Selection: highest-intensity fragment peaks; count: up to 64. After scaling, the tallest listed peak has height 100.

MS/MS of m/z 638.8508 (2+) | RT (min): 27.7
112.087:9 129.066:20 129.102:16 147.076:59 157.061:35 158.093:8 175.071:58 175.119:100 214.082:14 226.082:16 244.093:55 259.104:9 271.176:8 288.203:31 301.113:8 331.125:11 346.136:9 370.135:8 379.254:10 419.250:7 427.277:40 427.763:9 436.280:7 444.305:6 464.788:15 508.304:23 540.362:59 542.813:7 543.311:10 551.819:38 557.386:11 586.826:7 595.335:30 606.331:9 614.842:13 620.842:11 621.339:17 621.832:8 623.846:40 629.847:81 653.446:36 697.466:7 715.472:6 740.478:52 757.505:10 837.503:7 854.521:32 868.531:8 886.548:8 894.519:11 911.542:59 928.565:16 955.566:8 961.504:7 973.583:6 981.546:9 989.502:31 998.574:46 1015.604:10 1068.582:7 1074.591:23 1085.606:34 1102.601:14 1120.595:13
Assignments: 175.119 [y1], 288.203 [y2], 444.305 [y3], 557.386 [y4], 757.505 [y6], 379.254 [y6++], 436.280 [y7++], 928.565 [y8], 464.788 [y8++], 1015.604 [y9], 508.304 [y9++], 551.819 [y10++], 595.335 [y11++], 175.071 [b2], 989.502 [b10], 158.093 [y1-NH3], 271.176 [y2-NH3], 427.277 [y3-NH3], 540.362 [y4-NH3], 653.446 [y5-NH3], 740.478 [y6-NH3], 854.521 [y7-NH3], 427.763 [y7-NH3++], 911.542 [y8-NH3], 998.574 [y9-NH3], 1085.606 [y10-NH3], 542.813 [y10-H2O++], 543.311 [y10-NH3++], 586.826 [y11-NH3++], 157.061 [b2-H2O], 244.093 [b3-H2O], 331.125 [b4-H2O], 147.076 [a2], 961.504 [a10], 629.847 [p-H2O++], 259.104 [int. SGN], 346.136 [int. SSGN], 112.087 [imm(R-NH3)]
Shortlist:
  SSSSGNSLLRIR (very strong, 99%)
Modified residues: none
Molecular formula: C51H93N19O19
Matched intensity: 78%
Cleavages seen: 10 of 11
Precursor neutral mass: 1275.687 Da

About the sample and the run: The sample: run type: standard. The data were collected using HCD fragmentation. Material: synthetic peptides.